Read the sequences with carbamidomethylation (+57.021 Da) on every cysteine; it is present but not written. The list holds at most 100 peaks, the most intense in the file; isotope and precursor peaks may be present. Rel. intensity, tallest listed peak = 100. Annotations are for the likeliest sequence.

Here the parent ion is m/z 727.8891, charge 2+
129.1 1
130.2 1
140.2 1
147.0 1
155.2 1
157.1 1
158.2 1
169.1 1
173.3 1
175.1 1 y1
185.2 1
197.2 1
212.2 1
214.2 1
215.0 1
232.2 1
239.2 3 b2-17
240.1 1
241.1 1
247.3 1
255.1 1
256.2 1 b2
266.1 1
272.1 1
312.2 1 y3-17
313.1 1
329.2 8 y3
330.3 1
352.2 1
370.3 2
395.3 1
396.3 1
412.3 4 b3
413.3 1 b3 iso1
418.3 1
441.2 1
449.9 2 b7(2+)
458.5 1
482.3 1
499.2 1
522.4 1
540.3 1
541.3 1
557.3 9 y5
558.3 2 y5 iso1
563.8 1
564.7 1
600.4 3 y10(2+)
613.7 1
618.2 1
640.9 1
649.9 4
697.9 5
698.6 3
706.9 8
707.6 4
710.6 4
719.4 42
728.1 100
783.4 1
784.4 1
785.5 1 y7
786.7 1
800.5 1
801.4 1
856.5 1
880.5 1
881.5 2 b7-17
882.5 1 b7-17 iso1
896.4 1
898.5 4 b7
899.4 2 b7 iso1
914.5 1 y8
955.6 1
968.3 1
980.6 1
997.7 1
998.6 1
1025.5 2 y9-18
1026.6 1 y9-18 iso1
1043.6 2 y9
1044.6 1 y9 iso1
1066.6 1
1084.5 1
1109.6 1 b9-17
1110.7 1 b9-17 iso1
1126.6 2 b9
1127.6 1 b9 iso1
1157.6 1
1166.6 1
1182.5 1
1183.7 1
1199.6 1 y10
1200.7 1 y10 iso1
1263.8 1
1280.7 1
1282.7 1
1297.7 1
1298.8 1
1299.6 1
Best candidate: VRREELDVEGPR (0.99)
Modifications: none
Calculated monoisotopic mass: 1453.7637 Da
Error: -0.1 ppm
Explained intensity: 22%
From protein: Aminopeptidase N (MSMEI_4573, I7FI17)
Neutral mass: 1453.764 Da
Residues the ladder does not order: V1-R2, L6-D7, V8-E9, G10-P11

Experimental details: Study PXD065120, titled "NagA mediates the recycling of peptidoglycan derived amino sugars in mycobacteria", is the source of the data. Origin (species): Mycolicibacterium smegmatis. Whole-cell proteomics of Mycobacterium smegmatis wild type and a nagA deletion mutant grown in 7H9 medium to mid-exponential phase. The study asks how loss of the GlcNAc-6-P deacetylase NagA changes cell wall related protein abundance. The protein sample was treated with trypsin for digestion. Which instrument? Orbitrap Fusion. Low-resolution MS/MS; allow 0.5 m/z on fragment masses.